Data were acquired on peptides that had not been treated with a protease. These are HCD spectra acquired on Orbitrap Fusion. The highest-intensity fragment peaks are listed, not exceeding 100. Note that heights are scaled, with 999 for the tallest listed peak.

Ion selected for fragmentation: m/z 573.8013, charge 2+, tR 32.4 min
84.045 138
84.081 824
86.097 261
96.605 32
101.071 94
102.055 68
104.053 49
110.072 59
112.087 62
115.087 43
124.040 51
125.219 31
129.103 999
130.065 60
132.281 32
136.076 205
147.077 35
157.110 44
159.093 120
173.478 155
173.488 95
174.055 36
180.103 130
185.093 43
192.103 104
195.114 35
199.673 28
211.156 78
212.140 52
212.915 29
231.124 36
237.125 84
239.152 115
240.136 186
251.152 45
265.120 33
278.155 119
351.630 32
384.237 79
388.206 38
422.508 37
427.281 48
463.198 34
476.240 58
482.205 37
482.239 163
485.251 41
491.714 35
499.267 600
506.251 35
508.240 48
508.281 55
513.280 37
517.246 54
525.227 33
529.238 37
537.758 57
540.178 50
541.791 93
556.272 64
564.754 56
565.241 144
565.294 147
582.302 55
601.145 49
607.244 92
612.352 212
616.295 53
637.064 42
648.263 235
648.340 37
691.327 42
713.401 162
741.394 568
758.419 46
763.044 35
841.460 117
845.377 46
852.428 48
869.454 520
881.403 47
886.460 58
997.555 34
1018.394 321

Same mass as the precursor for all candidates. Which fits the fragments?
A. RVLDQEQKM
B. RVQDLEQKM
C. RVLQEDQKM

The peptide is RVQDLEQKM (B). Matching b and y ions: 6 for A, 8 for B and 5 for C.

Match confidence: 0.99
Ion assignments: 84.045 imm. E-H2O, 84.081 imm. K-NH3, 86.097 imm. L/I, 101.071 imm. Q, 102.055 imm. E, 104.053 imm. M, 112.087 imm. R-NH3, 239.152 b2-NH3, 278.155 y2, 384.237 b3, 388.206 y3-H2O, 482.239 b4-NH3, 499.267 b4, 517.246 y4-H2O, 565.294 precursor-NH3++, 612.352 b5, 648.340 y5, 713.401 a6, 741.394 b6, 841.460 a7, 852.428 b7-NH3, 869.454 b7, 997.555 b8